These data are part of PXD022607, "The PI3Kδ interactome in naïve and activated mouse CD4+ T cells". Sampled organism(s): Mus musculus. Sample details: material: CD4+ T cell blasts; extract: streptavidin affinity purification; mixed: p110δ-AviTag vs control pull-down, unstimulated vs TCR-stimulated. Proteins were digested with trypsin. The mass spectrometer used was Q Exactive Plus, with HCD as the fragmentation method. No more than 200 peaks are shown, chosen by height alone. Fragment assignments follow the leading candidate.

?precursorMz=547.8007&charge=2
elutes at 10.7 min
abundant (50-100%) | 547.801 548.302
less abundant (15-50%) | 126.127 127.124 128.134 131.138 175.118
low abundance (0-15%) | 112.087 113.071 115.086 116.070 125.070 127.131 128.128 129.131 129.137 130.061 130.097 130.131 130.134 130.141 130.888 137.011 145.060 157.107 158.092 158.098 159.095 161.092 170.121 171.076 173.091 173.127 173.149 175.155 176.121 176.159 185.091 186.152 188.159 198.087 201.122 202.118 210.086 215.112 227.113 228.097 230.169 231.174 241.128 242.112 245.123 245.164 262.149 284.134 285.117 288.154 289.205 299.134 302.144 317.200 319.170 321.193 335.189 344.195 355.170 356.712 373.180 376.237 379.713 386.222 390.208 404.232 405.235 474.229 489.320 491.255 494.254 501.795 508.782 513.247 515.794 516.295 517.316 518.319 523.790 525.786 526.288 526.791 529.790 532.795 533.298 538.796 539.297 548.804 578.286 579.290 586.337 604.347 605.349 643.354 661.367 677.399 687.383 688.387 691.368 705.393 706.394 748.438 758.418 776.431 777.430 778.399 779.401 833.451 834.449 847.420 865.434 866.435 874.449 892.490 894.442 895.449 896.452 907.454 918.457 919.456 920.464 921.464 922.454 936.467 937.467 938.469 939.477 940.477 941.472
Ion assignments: 547.801 precursor^2, 548.302 precursor^2 iso1, 128.134 reporter, 126.127 reporter, 131.138 reporter, 127.124 reporter, 175.118 y(1), 128.128 reporter, 230.169 cleaved tag, 130.141 reporter, 130.134 reporter, 129.131 reporter, 129.137 reporter, 158.092 y(1)-NH3, 604.347 b(4), 404.232 b(2), 705.393 b(5), 538.796 precursor-H2O^2, 517.316 b(3), 302.144 y(3)-NH3, 687.383 b(5)-H2O, 539.297 precursor-H2O^2 iso1, 833.451 b(7), 317.200 b(1), 289.205 a(1), 112.087 immonium R-NH3, 489.320 a(3), 778.399 y(8), 245.123 y(2)-NH3, 776.431 b(6), 586.337 b(4)-H2O, 373.180 y(4)-NH3, 578.286 y(6), 677.399 a(5), 390.208 y(4), 834.449 b(7) iso1, 605.349 b(4) iso1, 376.237 a(2), 319.170 y(3), 691.368 y(7), 491.255 y(5), 548.804 precursor^2 iso2, 262.149 y(2), 173.127 internal-SI-CO, 386.222 b(2)-H2O, 748.438 a(6), 779.401 y(8) iso1, 145.060 internal-GS, 157.107 y(1)-H2O, 127.131 reporter, 758.418 b(6)-H2O, 706.394 b(5) iso1, 688.387 b(5)-H2O iso1, 777.430 b(6) iso1, 176.121 y(1) iso1, 518.319 b(3) iso1, 173.091 internal-TA, 288.154 internal-SIS, 474.229 y(5)-NH3, 405.235 b(2) iso1, 579.290 y(6) iso1, 159.095 y(1)-NH3 iso1, 201.122 internal-SI, 231.174 cleaved tag iso1, 130.131 reporter
First choice: [+229.1629]-SSISTAGSR (confidence 99%)
Molecular formula: C41[13C]4H80N13[15N]O17 | Explained intensity: 79% | Cleavages seen: 8 of 8 | Source protein: 2'-5'-oligoadenylate synthase 3 (Oas3, Q8VI93) | Organism: Mus musculus | Neutral mass: 1093.587 Da | Order taken from the database: none